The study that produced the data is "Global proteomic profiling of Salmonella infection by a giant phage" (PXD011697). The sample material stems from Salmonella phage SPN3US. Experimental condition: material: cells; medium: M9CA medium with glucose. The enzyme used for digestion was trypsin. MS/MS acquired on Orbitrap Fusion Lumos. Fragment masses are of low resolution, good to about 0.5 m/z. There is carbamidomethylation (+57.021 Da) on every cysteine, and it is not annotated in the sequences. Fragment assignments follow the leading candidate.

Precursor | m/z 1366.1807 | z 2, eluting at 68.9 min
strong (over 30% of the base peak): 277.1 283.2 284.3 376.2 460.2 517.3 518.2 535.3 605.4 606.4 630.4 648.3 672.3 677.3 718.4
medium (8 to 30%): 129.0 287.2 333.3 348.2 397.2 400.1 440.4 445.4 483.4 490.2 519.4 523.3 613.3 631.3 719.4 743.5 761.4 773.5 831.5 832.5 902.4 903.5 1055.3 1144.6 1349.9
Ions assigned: 277.1 is b(2), 348.2 is a(3), 376.2 is b(3), 460.2 is y(4), 523.3 is b(4), 672.3 is y(6), 677.3 is b(6)-H2O, 773.5 is y(7), 831.5 is b(8)-H2O, 1144.6 is y(10)
Best hit: M(ox)EVFTAPGKPTVVVDYAHTPDALEK
Probability correct: 90%
Also possible: none
Modifications: oxidation on M1
Monoisotopic mass: 2730.3575 Da
Explained intensity: 28%
Cleavages seen: 7 of 24
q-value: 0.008
Measured neutral mass: 2730.347 Da